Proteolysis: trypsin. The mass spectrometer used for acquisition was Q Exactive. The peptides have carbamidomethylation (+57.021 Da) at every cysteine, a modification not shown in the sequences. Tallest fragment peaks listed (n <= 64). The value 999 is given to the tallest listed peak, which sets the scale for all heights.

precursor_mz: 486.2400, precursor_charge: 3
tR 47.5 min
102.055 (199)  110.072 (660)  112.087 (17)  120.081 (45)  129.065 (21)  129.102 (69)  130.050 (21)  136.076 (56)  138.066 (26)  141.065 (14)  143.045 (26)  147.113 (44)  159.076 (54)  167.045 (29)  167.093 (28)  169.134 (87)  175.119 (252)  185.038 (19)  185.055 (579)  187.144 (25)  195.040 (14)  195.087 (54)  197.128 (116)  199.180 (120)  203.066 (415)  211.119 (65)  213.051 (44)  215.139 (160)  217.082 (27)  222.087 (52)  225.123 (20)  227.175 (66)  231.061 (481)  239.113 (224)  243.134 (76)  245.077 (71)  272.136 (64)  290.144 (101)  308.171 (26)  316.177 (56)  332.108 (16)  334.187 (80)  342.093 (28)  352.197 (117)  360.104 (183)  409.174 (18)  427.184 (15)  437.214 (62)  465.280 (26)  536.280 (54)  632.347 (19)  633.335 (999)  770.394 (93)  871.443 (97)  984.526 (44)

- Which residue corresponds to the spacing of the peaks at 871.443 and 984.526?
  It works out to 113.083, which fits leucine or isoleucine (L/I) (residue mass 113.084).

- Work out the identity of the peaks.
  imm. E at 102.055 | imm. H at 110.072 | imm. R-NH3 at 112.087 | imm. F at 120.081 | int PV-CO at 169.134 | y1 at 175.119 | int LT-CO at 187.144 | int PV at 197.128 | int IL-CO at 199.180 | a2 at 203.066 | int TH-CO at 211.119 | b2-H2O at 213.051 | int LT at 215.139 | int DE-CO at 217.082 | int EI-H2O at 225.123 | int IL at 227.175 | b2 at 231.061 | int TH at 239.113 | int EI at 243.134 | int DE at 245.077 | y2-H2O at 272.136 | y2 at 290.144 | a3 at 332.108 | int HPV at 334.187 | b3-H2O at 342.093 | int LTH at 352.197 | b3 at 360.104 | y3 at 437.214 | int ILTH at 465.280 | y4 at 536.280 | y5 at 633.335 | y6 at 770.394 | y7 at 871.443 | y8 at 984.526

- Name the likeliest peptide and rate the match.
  {"DDEILTHPVFN(deam)R": "very high, 99%"}

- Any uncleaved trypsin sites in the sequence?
  None present.

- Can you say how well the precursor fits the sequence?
  Error in ppm: -0.8 (calculated m/z 486.2404).

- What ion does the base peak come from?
  At m/z 633.335 the ion is y5, which denotes the last 5 residues (PVFNR), charge 1+.

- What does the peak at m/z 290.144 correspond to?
  Peak at m/z 290.144, assigned y2: the last 2 residues (NR), charge 1+.